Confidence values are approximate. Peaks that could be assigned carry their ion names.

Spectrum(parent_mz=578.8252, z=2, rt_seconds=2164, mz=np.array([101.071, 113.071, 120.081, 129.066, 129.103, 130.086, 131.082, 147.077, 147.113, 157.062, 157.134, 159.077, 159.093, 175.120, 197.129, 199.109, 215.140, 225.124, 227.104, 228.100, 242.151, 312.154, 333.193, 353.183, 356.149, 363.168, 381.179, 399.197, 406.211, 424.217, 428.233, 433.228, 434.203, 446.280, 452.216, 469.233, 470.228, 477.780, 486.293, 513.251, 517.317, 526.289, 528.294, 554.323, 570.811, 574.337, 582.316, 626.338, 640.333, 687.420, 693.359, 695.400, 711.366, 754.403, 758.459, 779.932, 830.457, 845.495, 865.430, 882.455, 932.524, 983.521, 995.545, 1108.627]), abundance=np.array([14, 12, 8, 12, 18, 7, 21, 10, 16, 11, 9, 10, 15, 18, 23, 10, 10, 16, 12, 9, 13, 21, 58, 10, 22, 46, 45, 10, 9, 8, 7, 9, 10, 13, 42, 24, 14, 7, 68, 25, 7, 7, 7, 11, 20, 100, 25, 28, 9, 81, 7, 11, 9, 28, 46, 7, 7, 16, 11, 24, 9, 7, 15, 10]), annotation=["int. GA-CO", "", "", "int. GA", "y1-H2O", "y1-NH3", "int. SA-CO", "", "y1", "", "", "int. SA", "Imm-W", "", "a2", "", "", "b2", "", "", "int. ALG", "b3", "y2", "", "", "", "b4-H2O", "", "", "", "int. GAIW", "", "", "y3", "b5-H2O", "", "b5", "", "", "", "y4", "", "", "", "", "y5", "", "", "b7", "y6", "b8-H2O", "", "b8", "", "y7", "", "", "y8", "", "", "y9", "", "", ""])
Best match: (pyro)-ELSSALGAIWK
Probability: 0.75
Alternatives: another sequence or form 0.25
Precursor neutral mass: 1155.636 Da

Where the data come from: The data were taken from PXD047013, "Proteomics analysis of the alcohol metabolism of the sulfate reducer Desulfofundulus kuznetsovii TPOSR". organism=Desulfofundulus sp. TPOSR. Sample conditions: strain: TPOSR (DSM 110707); genome: GCF_011393055.1; material: cells; treatment: lactate (20 mM) as electron donor; time: mid-exponential phase. The proteins underwent trypsin digestion. Spectra from Orbitrap Exploris 480, fragmentation method HCD.